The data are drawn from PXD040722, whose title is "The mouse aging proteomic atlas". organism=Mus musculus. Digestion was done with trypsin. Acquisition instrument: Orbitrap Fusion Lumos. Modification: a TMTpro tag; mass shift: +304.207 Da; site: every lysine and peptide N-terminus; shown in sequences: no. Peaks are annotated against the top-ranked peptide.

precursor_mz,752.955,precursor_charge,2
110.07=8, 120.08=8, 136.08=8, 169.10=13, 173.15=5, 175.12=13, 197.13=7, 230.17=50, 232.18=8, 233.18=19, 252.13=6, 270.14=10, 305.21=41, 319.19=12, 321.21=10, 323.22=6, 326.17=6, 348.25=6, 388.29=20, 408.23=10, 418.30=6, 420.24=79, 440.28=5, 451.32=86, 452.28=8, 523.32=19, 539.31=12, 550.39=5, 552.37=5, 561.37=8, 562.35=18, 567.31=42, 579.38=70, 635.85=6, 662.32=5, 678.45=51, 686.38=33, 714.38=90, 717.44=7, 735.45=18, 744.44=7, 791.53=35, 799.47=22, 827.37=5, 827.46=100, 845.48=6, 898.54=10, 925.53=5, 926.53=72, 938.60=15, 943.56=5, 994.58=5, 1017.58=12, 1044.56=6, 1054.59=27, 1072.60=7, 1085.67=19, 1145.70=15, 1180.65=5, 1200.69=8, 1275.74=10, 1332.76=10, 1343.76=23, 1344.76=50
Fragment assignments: 451.32 (y1 +K); 579.38 (y2 +Q); 678.45 (y3 +V); 791.53 (y4 +L); 938.60 (y5 +F); 1085.67 (y6 +F); 420.24 (b1 +D); 567.31 (b2 +F); 714.38 (b3 +F); 827.46 (b4 +L); 926.53 (b5 +V); 1054.59 (b6 +Q); 561.37 (y2-H2O); 562.35 (y2-NH3); 539.31 (a2); 686.38 (a3); 799.47 (a4); 898.54 (a5); 744.44 (p-NH3(2+)); 408.23 (int. FFL); 120.08 (immonium F); 305.21 (intact tag)
Top hit: DFFLVQK
Chance of being right: 99%
Modified residues: only the fixed ones
Matched intensity: 65%
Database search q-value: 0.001
Species: Mus musculus
Precursor neutral mass: 1503.895 Da
Order not fixed by the main ion series: none